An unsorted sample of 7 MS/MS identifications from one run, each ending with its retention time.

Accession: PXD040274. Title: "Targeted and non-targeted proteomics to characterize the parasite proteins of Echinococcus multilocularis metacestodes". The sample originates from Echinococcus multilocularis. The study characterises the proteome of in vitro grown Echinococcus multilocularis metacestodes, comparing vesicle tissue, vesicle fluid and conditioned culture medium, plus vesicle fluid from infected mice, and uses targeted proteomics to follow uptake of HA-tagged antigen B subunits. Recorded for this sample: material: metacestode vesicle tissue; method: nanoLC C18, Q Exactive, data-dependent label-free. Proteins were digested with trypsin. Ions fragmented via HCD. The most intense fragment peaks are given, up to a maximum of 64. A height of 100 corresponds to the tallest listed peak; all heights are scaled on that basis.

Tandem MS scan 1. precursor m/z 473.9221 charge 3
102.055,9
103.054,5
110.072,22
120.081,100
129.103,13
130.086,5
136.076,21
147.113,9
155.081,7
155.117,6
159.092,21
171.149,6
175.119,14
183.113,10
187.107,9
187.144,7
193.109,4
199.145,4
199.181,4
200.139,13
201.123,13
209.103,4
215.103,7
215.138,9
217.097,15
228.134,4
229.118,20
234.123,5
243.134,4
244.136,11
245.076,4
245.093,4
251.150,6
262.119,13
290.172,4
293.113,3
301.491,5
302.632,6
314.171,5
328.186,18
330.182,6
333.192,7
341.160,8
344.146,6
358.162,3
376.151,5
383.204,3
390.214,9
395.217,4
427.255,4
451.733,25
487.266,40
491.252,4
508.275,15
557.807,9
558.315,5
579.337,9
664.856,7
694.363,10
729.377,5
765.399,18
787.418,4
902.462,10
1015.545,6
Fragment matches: [(147.113, "y1 +K"), (333.192, "y2 +W"), (390.214, "y3 +G"), (487.266, "y4 +P"), (244.136, "y4++"), (229.118, "b2 +VE"), (328.186, "b3 +V"), (427.255, "b4 +V"), (129.103, "y1-H2O"), (130.086, "y1-NH3"), (201.123, "a2"), (341.160, "internal PGW"), (491.252, "internal EVVY"), (102.055, "immonium E"), (136.076, "immonium Y"), (159.092, "immonium W")]
Assignment: VEVVYETLPGWK - confident
RT (min): 36.5

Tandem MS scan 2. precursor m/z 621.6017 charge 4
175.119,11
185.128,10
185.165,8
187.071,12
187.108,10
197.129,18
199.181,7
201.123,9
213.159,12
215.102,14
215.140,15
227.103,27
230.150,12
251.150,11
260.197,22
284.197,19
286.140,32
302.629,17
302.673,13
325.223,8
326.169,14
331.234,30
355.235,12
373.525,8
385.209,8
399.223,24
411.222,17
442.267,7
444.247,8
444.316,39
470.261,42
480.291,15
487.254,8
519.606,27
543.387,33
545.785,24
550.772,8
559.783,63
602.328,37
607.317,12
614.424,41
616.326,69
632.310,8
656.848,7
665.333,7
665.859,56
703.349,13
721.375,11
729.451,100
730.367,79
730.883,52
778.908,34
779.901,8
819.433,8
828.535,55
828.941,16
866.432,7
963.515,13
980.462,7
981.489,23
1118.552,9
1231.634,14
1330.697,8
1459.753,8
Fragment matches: [(260.197, "y2 +IK"), (331.234, "y3 +A"), (444.316, "y4 +L"), (543.387, "y5 +V"), (614.424, "y6 +A"), (729.451, "y7 +D"), (230.150, "b2 +TK"), (480.291, "b4 +LH"), (981.489, "b9"), (1118.552, "b10 +H"), (559.783, "b10++"), (373.525, "b10+++"), (1231.634, "b11 +L"), (616.326, "b11++"), (411.222, "b11+++"), (1330.697, "b12 +V"), (665.859, "b12++"), (444.247, "b12+++"), (1459.753, "b13 +E"), (487.254, "b13+++"), (778.908, "b14++ +P"), (519.606, "b14+++"), (325.223, "b3-H2O"), (665.333, "b6-NH3"), (550.772, "b10-H2O++"), (607.317, "b11-H2O++"), (656.848, "b12-H2O++"), (721.375, "b13-H2O++"), (819.433, "b15-H2O++"), (185.128, "internal LA"), (185.165, "internal LV-CO"), (187.071, "internal AD"), (187.108, "internal VD-CO"), (197.129, "internal PV"), (213.159, "internal LV"), (215.102, "internal VD"), (227.103, "internal EP"), (251.150, "internal LH"), (284.197, "internal AVL"), (286.140, "internal VDA"), (326.169, "internal VEP"), (355.235, "internal AVLA"), (385.209, "internal VVDA"), (399.223, "internal DAVL")]
Assignment: TKLHSDLADHLVEPVVDAVLAIK - confident
RT (min): 44.8

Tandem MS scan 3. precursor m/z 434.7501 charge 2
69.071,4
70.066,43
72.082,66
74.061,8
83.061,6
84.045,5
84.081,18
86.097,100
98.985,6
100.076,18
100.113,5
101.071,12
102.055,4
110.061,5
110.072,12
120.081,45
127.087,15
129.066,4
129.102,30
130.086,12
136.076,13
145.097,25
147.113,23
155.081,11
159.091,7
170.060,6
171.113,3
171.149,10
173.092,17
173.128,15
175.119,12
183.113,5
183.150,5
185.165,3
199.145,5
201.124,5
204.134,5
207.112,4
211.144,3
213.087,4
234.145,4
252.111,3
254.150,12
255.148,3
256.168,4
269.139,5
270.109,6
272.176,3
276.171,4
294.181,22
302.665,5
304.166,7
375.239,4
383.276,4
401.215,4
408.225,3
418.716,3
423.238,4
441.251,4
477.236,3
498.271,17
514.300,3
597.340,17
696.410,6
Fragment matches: [(147.113, "y1 +K"), (294.181, "y2 +F"), (441.251, "y3 +F"), (498.271, "y4 +G"), (597.340, "y5 +V"), (696.410, "y6 +V"), (173.092, "b2 +AT"), (129.102, "y1-H2O"), (130.086, "y1-NH3"), (276.171, "y2-H2O"), (423.238, "y3-H2O"), (155.081, "b2-H2O"), (254.150, "b3-H2O"), (145.097, "a2"), (304.166, "internal VGF"), (72.082, "immonium V"), (74.061, "immonium T"), (84.081, "immonium K-NH3"), (120.081, "immonium F")]
Assignment: ATVVGFFK - confident
RT (min): 31.0

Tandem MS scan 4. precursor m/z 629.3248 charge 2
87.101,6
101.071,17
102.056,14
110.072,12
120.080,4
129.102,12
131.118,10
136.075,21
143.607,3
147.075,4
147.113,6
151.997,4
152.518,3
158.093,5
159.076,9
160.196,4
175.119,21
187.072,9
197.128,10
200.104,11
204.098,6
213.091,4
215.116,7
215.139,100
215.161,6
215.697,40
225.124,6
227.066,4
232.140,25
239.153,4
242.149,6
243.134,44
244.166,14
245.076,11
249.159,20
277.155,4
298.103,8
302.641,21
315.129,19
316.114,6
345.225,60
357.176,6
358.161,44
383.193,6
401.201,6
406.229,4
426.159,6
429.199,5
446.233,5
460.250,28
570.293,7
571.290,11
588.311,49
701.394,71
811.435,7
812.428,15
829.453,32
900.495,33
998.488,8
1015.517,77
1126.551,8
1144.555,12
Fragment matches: [(175.119, "y1 +R"), (232.140, "y2 +G"), (345.225, "y3 +L"), (460.250, "y4 +D"), (588.311, "y5 +Q"), (701.394, "y6 +L"), (829.453, "y7 +Q"), (900.495, "y8 +A"), (1015.517, "y9 +D"), (1144.555, "y10 +E"), (243.134, "b2 +LE"), (358.161, "b3 +D"), (429.199, "b4 +A"), (158.093, "y1-NH3"), (215.116, "y2-NH3"), (571.290, "y5-NH3"), (811.435, "y7-H2O"), (812.428, "y7-NH3"), (406.229, "y7-H2O++"), (998.488, "y9-NH3"), (1126.551, "y10-H2O"), (225.124, "b2-H2O"), (215.139, "a2"), (401.201, "a4"), (159.076, "internal DA-CO"), (187.072, "internal DA"), (200.104, "internal AQ"), (227.066, "internal ED-H2O"), (242.149, "internal QL"), (245.076, "internal ED"), (298.103, "internal EDA-H2O"), (315.129, "internal DAQ"), (316.114, "internal EDA"), (357.176, "internal LQD"), (101.071, "immonium Q"), (102.056, "immonium E")]
Assignment: LEDAQLQDLGR - confident
RT (min): 26.8

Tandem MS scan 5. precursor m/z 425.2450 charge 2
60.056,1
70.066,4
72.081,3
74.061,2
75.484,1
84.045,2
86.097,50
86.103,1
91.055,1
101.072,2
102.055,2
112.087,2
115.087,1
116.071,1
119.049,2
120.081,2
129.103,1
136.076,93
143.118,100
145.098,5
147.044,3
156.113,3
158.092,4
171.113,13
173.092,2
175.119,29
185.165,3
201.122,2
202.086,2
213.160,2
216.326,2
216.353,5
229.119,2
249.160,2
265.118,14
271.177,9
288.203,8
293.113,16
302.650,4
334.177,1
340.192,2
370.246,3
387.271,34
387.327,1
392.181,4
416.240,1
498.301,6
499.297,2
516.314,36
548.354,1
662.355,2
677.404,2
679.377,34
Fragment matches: [(175.119, "y1 +R"), (288.203, "y2 +L"), (387.271, "y3 +V"), (516.314, "y4 +E"), (679.377, "y5 +Y"), (340.192, "y5++"), (171.113, "b2 +GL"), (334.177, "b3 +Y"), (158.092, "y1-NH3"), (271.177, "y2-NH3"), (370.246, "y3-NH3"), (498.301, "y4-H2O"), (662.355, "y5-NH3"), (143.118, "a2"), (416.240, "p-H2O++"), (185.165, "internal VL-CO"), (201.122, "internal EV-CO"), (213.160, "internal VL"), (229.119, "internal EV"), (265.118, "internal YE-CO"), (293.113, "internal YE"), (392.181, "internal YEV"), (72.081, "immonium V"), (84.045, "immonium E-H2O"), (86.097, "immonium L/I"), (102.055, "immonium E"), (112.087, "immonium R-NH3"), (136.076, "immonium Y")]
Assignment: GLYEVLR - confident
RT (min): 28.0

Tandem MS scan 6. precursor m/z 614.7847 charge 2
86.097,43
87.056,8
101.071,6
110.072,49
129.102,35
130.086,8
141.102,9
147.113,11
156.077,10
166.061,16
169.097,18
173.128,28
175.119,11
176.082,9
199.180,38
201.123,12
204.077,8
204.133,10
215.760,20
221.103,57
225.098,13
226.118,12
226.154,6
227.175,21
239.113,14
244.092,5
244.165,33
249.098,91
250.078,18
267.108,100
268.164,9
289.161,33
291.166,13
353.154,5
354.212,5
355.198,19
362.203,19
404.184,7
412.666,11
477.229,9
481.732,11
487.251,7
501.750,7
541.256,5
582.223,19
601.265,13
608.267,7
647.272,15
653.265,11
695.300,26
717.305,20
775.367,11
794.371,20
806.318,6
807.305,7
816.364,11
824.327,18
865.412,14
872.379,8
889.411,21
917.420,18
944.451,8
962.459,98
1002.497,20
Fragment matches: [(147.113, "y1 +K"), (204.133, "y2 +G"), (291.166, "y3 +S"), (362.203, "y4 +A"), (477.229, "y5 +D"), (608.267, "y6 +M"), (695.300, "y7 +S"), (794.371, "y8 +V"), (865.412, "y9 +A"), (962.459, "y10 +P"), (481.732, "y10++"), (267.108, "b2 +EH"), (129.102, "y1-H2O"), (130.086, "y1-NH3"), (944.451, "y10-H2O"), (541.256, "y11-H2O++"), (249.098, "b2-H2O"), (239.113, "a2"), (141.102, "internal PA-CO"), (169.097, "internal PA"), (268.164, "internal PAV"), (355.198, "internal PAVS"), (601.265, "internal PAVSMD"), (110.072, "immonium H")]
Assignment: EHPAVSMDASGK - confident
Likely also present: HSQNDANGVTVDDDQPK [z=3] - b2 225.098, y2 244.165, b3 353.154, y4 487.251, b5 582.223, b6 653.265, y6 717.305, b8 824.327, y8 917.420
RT (min): 16.1

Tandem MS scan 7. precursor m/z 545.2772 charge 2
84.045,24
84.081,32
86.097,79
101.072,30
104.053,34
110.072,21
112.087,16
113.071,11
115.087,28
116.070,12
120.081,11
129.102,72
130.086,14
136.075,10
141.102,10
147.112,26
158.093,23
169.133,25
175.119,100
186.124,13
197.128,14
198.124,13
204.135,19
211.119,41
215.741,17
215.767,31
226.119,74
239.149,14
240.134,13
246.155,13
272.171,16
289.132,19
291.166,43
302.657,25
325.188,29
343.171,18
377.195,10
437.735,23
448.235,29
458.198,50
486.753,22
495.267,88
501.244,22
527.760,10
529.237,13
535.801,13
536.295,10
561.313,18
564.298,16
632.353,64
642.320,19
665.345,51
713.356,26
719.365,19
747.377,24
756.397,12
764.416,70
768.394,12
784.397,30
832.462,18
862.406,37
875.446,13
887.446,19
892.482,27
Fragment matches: [(175.119, "y1 +R"), (377.195, "y3 +AM"), (448.235, "y4 +A"), (561.313, "y5 +I"), (632.353, "y6 +A"), (747.377, "y7 +D"), (862.406, "y8 +D"), (343.171, "b3 +ARD"), (458.198, "b4 +D"), (529.237, "b5 +A"), (642.320, "b6 +I"), (713.356, "b7 +A"), (784.397, "b8 +A"), (158.093, "y1-NH3"), (289.132, "y2-NH3"), (501.244, "y9-NH3++"), (211.119, "b2-NH3"), (756.397, "a8"), (86.097, "immonium L/I"), (104.053, "immonium M"), (112.087, "immonium R-NH3")]
Assignment: ARDDAIAAMR - confident
RT (min): 18.1